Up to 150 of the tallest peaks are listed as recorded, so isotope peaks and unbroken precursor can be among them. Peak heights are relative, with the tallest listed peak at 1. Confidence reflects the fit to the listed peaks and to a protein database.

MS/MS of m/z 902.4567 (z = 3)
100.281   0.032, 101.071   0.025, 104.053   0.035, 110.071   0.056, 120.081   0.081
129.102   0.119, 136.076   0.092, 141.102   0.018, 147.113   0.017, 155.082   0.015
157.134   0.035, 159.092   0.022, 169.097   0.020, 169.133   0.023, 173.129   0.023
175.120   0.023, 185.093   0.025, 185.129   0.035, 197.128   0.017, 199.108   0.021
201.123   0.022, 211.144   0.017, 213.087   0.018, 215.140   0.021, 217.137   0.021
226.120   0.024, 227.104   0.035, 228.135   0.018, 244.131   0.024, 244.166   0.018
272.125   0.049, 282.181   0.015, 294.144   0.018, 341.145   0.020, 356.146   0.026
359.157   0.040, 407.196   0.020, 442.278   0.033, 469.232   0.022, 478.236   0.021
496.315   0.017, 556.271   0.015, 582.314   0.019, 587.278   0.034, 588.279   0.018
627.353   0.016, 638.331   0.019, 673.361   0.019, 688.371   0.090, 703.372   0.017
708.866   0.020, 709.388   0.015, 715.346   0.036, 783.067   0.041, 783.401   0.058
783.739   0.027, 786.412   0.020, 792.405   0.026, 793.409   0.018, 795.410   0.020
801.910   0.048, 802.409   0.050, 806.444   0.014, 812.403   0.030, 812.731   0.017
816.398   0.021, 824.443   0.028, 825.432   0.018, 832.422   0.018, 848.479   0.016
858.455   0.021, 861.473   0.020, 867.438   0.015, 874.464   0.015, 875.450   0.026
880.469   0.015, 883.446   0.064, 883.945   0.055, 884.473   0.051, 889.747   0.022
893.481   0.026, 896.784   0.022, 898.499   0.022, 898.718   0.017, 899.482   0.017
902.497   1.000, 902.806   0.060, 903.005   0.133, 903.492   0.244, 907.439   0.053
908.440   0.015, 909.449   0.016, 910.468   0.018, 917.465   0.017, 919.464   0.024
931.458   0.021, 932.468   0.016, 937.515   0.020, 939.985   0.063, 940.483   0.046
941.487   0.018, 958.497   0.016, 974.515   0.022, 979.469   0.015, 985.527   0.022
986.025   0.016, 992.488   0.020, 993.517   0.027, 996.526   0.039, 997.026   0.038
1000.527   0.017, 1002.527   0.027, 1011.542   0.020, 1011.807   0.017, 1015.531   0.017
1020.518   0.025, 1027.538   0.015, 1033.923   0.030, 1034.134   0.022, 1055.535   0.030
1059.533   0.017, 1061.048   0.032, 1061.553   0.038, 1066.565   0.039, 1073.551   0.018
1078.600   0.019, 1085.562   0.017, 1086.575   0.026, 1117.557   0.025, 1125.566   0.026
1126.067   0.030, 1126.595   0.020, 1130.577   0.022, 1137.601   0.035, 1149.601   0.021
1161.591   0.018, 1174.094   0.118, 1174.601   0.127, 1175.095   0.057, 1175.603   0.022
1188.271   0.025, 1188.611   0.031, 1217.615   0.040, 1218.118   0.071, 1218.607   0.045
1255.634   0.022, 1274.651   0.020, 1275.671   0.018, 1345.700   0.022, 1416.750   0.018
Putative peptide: DGVSPEELLYWAAHAELSASHPLGR - good
Intensity explained: 29% | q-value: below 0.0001 | Protein: P-type Zn(2+) transporter (Amuc_1095, B2UR36) | Neutral mass: 2704.348 Da | Residues whose order the peaks leave open: D1-V3, S18-H21, P22-G24
Peak identities: 110.07 H immonium; 136.08 Y immonium; 159.09 W immonium; 175.12 y1; 244.13 a3; 272.13 b3; 341.15 b4-H2O; 356.15 int(PEE); 359.16 b4; 442.28 y4; 469.23 int(PEEL); 582.31 int(PEELL); 673.36 y13^2; 708.87 y14^2; 801.91 y15^2; 802.41 y15^2 iso1; 824.44 y8; 883.45 y16^2; 883.95 y16^2 iso1; 896.78 precursor-NH3^3; 937.52 y9; 939.99 y17^2; 940.48 y17^2 iso1; 996.53 y18^2; 997.03 y18^2 iso1; 1061.05 y19^2; 1061.55 y19^2 iso1; 1066.57 y10; 1125.57 y20^2; 1126.07 y20^2 iso1; 1137.60 y11; 1174.09 y21^2; 1174.60 y21^2 iso1; 1175.10 y21^2 iso2; 1175.60 y21^2 iso3; 1217.62 y22^2; 1218.12 y22^2 iso1; 1274.65 y12; 1345.70 y13; 1416.75 y14

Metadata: Species sampled: Akkermansia muciniphila ATCC BAA-835. The sample: strain: MucT (ATCC BAA-835); material: cells; medium: basal medium; treatment: vehicle control; time: 12 h. Digestion: trypsin. Instrument and fragmentation method: Orbitrap Exploris 480, HCD.